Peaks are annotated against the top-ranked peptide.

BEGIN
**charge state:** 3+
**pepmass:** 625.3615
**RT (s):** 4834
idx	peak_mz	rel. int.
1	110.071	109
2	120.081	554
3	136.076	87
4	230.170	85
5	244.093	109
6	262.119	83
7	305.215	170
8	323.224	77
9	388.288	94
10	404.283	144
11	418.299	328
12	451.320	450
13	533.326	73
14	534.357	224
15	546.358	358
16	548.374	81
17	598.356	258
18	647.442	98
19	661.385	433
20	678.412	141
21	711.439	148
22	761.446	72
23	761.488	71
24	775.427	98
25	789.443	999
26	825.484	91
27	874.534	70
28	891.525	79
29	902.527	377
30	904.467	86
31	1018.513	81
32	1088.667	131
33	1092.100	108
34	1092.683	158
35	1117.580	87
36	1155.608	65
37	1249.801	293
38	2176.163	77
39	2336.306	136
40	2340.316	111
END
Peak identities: 451.320 y1; 598.356 y2; 711.439 y3; 825.484 y4; 418.299 b1; 546.358 b2; 661.385 b3; 789.443 b4; 902.527 b5; 534.357 y2-CH4SO; 647.442 y3-CH4SO; 761.488 y4-CH4SO; 761.446 a4; 874.534 a5; 244.093 QD internal; 262.119 FN internal; 120.081 imm. F; 305.215 intact tag
Candidate peptides:
- [TMTpro]-LQDQIFNLM[Oxidation]K[TMTpro] (0.99)
Modifications: a TMTpro tag on the N-terminus, oxidation on M9 and a TMTpro tag on K10 | Calculated mass: 1873.0629 Da | Mass error: -0.1 ppm | Share of listed intensity explained: 67% | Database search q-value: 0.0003 | Stretches of unproven order: none

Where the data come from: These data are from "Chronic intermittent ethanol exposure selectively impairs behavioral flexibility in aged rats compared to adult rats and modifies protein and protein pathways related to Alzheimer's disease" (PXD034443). The sample was sourced from Rattus norvegicus. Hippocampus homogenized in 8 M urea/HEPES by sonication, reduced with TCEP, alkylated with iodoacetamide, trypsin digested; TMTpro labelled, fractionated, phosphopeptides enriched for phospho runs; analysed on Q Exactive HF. Sample conditions: material: hippocampus; time: aged (70 weeks old at start); tmt mix: ethanol gavage and water gavage rats; fraction: 13. The peptides result from digestion with trypsin. These spectra were measured on Q Exactive HF.